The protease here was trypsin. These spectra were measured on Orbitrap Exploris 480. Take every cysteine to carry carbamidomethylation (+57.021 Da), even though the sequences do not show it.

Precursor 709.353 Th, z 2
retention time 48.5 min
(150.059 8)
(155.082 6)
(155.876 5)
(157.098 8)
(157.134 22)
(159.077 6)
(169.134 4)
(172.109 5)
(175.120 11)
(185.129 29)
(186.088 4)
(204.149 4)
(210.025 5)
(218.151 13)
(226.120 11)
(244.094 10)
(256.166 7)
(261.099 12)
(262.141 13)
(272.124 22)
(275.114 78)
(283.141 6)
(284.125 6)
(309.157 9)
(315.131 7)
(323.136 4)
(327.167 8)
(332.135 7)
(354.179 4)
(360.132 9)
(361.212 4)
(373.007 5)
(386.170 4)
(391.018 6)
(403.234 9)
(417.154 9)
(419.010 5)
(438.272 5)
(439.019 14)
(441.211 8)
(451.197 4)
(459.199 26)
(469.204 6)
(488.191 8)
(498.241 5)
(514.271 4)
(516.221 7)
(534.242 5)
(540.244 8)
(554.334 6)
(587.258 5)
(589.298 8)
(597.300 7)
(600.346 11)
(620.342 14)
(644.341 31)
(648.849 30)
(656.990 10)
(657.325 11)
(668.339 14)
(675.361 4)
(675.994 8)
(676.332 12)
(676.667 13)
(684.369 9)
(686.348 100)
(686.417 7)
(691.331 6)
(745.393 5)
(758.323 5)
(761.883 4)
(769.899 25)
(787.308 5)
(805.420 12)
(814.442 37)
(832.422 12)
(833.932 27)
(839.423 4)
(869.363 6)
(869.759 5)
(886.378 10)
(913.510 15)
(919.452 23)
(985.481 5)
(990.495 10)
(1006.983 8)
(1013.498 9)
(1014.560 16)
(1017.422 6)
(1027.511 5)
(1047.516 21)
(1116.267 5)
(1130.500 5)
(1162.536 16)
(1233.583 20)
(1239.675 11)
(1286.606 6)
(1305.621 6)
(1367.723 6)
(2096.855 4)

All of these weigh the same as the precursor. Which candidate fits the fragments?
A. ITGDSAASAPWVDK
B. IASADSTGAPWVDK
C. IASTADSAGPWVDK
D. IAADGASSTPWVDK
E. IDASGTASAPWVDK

It is D, IAADGASSTPWVDK. Ion types: b and y; matched: 3 for A, 5 for B, 5 for C, 12 for D and 3 for E.

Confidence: 99%
Marked peaks:
* 157.134 = a2
* 185.129 = b2
* 256.166 = b3
* 262.141 = y2
* 361.212 = y3
* 644.341 = y5
* 745.393 = y6
* 832.422 = y7
* 919.452 = y8
* 990.495 = y9
* 1047.516 = y10
* 1162.536 = y11
* 1233.583 = y12
* 1286.606 = y13-H2O